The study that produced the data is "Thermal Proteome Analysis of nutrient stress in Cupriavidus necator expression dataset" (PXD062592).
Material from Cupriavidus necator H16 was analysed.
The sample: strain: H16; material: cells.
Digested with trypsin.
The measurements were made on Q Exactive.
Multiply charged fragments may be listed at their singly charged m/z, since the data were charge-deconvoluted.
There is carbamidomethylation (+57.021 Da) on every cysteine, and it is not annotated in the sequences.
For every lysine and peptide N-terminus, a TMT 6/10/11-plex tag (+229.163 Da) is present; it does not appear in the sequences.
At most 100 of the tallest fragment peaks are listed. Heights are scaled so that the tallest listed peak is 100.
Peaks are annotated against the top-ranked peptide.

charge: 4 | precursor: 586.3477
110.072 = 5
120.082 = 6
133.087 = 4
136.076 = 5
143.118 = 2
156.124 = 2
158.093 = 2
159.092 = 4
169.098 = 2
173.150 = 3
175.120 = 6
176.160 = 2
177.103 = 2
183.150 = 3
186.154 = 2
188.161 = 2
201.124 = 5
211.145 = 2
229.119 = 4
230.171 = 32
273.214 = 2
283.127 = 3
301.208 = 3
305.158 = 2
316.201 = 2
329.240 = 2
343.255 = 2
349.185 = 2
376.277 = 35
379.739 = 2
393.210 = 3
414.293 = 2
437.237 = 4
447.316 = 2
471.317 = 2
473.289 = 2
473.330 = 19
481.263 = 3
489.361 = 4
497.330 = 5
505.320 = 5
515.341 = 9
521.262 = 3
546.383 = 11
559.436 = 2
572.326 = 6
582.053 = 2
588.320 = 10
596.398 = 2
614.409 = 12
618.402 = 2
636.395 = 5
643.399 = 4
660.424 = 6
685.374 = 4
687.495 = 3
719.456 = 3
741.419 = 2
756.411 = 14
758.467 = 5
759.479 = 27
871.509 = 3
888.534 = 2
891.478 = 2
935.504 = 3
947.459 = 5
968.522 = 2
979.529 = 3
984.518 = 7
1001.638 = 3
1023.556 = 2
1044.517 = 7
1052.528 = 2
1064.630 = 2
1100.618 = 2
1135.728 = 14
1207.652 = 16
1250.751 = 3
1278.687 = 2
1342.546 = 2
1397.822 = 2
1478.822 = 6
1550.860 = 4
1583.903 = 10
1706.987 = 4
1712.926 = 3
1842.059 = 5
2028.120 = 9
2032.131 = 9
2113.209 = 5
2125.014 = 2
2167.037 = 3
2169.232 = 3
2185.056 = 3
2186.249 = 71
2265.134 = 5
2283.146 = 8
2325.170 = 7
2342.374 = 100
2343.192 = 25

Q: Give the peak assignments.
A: 376.277 y1+, 473.330 y2+, 636.395 y3+, 497.330 y4++, 1135.728 y6+, 1250.751 y7+, 1397.822 y8+, 1583.903 y9+, 759.479 b3+, 1207.652 b6+, 1278.687 b7+, 1706.987 b9+, 2342.374 precursor+, 120.082 immonium F, 136.076 immonium Y, 159.092 immonium W, 230.171 whole tag

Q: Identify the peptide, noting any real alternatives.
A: GKDWFDAAKYPK
P(correct): 99%

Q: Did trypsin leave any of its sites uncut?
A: 2, located after K2 and K9.